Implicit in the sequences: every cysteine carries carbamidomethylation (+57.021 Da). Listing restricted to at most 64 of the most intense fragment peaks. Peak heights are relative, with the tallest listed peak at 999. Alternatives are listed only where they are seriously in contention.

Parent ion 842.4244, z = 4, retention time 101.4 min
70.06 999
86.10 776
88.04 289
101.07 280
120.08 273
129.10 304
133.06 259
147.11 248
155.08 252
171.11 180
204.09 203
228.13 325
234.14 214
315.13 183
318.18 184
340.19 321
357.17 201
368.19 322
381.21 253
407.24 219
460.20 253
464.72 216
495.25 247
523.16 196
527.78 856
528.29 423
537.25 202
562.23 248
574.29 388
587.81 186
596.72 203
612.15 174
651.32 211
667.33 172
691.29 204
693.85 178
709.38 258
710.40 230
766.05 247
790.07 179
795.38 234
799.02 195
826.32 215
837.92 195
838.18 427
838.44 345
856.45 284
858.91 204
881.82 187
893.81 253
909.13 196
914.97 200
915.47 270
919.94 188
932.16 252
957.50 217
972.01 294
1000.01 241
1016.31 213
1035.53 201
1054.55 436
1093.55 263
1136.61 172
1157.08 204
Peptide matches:
1. SKEDLPEELIFHINYLGADQPTFTLNFSK - 0.99
Modifications: none; Calculated monoisotopic mass: 3365.6820 Da; Precursor error: -4.0 ppm; Backbone bonds with an ion: 15 of 28; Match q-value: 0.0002; Observed mass: 3365.668 Da; Stretches of unproven order: S1-D4, P6-E8, L9-F11, H12-Y15, L16-G17, D19-Q20, T24-L25
Fragment annotation:
70.06: imm. P
527.78: y9(2+)
86.10: imm. L/I
1054.55: y9
838.18: p-NH3(4+)
838.44: y7-H2O
228.13: internal IN
129.10: y1-H2O
88.04: imm. D
856.45: y7
120.08: imm. F
915.47: b15(2+) M+1
709.38: y6
381.21: y3
460.20: b4
932.16: y24(3+)
147.11: y1
495.25: y4
1000.01: b17(2+)
957.50: y8
464.72: b8(2+)
234.14: y2
651.32: b11(2+)
1157.08: b20(2+)
1035.53: b18(2+)
914.97: b15(2+)
837.92: p-H2O(4+)
315.13: internal ADQ
1136.61: b10-H2O

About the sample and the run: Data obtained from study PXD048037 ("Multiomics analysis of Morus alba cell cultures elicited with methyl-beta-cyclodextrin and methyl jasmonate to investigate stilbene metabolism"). The origin of the sample is Morus alba. Digestion was done with trypsin. Note that the data were acquired on 6550 iFunnel Q-TOF LC/MS with CID fragmentation.